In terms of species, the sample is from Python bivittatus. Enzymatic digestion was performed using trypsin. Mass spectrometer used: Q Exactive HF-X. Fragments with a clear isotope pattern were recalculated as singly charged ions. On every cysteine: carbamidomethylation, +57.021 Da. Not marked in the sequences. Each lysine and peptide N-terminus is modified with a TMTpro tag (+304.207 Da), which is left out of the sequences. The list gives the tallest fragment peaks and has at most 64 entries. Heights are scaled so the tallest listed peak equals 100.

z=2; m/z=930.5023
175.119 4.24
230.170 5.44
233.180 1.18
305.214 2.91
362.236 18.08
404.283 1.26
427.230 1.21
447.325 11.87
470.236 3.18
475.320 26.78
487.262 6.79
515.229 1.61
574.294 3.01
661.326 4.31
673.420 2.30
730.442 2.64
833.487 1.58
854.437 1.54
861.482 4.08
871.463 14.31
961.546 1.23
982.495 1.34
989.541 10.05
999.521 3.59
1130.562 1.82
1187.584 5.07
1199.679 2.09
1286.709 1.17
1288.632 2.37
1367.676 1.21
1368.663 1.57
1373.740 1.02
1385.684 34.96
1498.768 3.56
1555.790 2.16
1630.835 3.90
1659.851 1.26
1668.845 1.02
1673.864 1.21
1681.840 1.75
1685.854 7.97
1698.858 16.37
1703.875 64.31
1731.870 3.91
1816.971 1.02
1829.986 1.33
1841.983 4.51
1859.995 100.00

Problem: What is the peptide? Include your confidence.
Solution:
  GLPTGMQPISSPGASR: almost certain

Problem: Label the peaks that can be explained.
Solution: 175.119 -> y1+, 305.214 -> tag ion, 362.236 -> b1+, 427.230 -> y9-H2O++, 447.325 -> a2+, 470.236 -> y5-NH3+, 475.320 -> b2+, 487.262 -> y5+, 515.229 -> int PTGMQ, 574.294 -> y6+, 661.326 -> y7+, 673.420 -> b4+, 730.442 -> b5+, 833.487 -> a6+, 854.437 -> y9-NH3+, 861.482 -> b6+, 871.463 -> y9+, 961.546 -> a7+, 982.495 -> y10-NH3+, 989.541 -> b7+, 999.521 -> y10+, 1130.562 -> y11+, 1187.584 -> y12+, 1199.679 -> b9+, 1286.709 -> b10+, 1288.632 -> y13+, 1367.676 -> y14-H2O+, 1368.663 -> y14-NH3+, 1373.740 -> b11+, 1385.684 -> y14+, 1498.768 -> y15+, 1668.845 -> b15-NH3+, 1859.995 -> parent+

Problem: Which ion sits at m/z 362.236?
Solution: m/z: 362.236 | Ion: b1+ | Description: the first residue (G), charge 1+

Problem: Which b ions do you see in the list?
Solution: b1, b2, b4, b5, b6, b7, b9, b10 and b11.